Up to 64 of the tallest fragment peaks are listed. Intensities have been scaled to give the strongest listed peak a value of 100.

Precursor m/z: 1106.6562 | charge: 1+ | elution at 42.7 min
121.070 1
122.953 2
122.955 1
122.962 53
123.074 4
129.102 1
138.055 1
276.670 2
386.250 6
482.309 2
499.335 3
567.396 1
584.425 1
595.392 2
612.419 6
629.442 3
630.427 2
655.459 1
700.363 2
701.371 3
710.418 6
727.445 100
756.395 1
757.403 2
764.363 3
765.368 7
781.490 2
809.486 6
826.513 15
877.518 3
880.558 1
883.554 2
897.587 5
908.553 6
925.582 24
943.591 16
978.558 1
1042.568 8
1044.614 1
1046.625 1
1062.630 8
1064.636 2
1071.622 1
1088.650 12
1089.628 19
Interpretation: KTRIIDVVY
Chance of being right: 0.99
Chemical formula: C51H87N13O14 | Calculated monoisotopic mass: 1105.6495 Da | Explained intensity: 62% | Bond coverage: 8 of 8 | Organism: Homo sapiens
Peaks accounted for:
ion	m/z
b(3)	386.250
b(4)-NH3	482.309
b(4)	499.335
a(5)	584.425
b(5)-NH3	595.392
b(5)	612.419
b(6)-NH3	710.418
b(6)	727.445
b(7)-NH3	809.486
b(7)	826.513
y(7)	877.518
a(8)	897.587
b(8)-NH3	908.553
b(8)	925.582
y(8)	978.558
prec-H2O	1088.650
prec-NH3	1089.628

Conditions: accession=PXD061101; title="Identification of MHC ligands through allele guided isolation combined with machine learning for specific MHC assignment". The sample analysed here came from Homo sapiens. Sample conditions: strain: LP-1; material: cell line MHC class I immunopeptides; extract: sequential acetonitrile elution (mix). Undigested sample; no protease applied. Instrument used: Q Exactive. Fragmentation used: HCD.